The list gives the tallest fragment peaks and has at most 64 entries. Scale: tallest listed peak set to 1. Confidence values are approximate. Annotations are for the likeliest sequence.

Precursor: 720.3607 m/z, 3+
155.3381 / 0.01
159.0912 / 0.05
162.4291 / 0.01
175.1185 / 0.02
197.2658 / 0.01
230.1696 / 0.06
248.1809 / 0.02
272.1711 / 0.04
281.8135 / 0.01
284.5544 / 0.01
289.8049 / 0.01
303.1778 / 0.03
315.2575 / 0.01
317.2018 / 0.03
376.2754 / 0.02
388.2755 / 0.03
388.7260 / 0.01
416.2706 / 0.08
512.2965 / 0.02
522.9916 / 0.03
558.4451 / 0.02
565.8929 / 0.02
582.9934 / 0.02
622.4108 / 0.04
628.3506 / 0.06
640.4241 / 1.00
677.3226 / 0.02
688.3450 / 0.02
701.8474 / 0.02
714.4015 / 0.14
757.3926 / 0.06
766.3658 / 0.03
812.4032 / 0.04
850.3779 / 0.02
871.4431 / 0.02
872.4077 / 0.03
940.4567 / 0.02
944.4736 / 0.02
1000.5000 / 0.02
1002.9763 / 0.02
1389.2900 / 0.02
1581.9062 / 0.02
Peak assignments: 714.40 y6, 416.27 b2, 230.17 intact tag, 628.35 b4, 757.39 b5, 159.09 immonium W, 272.17 y2, 812.40 y7-NH3, 317.20 b1, 872.41 y15^2+, 388.28 a2, 766.37 y13^2+, 1000.50 b7, 701.85 y12^2+, 175.12 y1, 940.46 y8-NH3, 512.30 y4-NH3
Candidates, best first:
1) [+229.1629]-SVPDEWGTTQDGQTRPR (confidence 99%)
Modified residues: a TMT 6/10/11-plex tag on the N-terminus
Elemental formula: C88[13C]4H144N27[15N]O32
Precursor error: -0.2 ppm
Share of listed intensity explained: 34%
Observed mass: 2158.060 Da
Specificity: one end was not made by the enzyme

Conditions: This one is from Canis lupus familiaris. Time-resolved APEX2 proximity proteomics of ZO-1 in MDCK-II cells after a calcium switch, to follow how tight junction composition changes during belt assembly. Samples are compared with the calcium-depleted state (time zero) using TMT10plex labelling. Enzyme: trypsin. Instrument | Orbitrap Fusion Lumos.